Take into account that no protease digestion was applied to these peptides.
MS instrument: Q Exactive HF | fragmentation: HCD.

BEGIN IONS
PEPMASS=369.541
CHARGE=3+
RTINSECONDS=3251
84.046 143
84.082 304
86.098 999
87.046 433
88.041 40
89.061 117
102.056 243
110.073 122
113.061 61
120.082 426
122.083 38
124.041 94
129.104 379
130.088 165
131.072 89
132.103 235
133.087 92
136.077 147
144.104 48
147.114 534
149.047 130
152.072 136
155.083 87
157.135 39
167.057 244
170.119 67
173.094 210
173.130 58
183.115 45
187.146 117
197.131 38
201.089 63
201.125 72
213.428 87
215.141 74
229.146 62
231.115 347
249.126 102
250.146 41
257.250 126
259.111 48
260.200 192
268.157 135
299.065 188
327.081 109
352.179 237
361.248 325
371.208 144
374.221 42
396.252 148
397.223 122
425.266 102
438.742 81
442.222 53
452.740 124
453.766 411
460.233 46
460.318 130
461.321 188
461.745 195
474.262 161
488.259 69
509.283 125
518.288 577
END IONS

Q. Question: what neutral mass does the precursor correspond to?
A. 1105.601 Da, i.e. (m/z − 1.00728) × 3.

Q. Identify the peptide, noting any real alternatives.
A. AEDRLRYAL (0.99)

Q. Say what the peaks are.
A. 84.046 -> imm. E-H2O, 86.098 -> imm. L/I, 88.041 -> imm. D, 102.056 -> imm. E, 132.103 -> y1+, 136.077 -> imm. Y, 173.094 -> a2+, 201.089 -> b2+, 371.208 -> b6++, 396.252 -> y6++, 452.740 -> b7++, 453.766 -> y7++, 488.259 -> b8++, 509.283 -> y8-H2O++, 518.288 -> y8++

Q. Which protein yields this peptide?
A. Malonyl-CoA decarboxylase, mitochondrial (MLYCD, O95822), residues 125 to 133.

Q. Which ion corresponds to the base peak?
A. The peak at m/z 86.098 is imm. L/I: the immonium ion of leucine or isoleucine.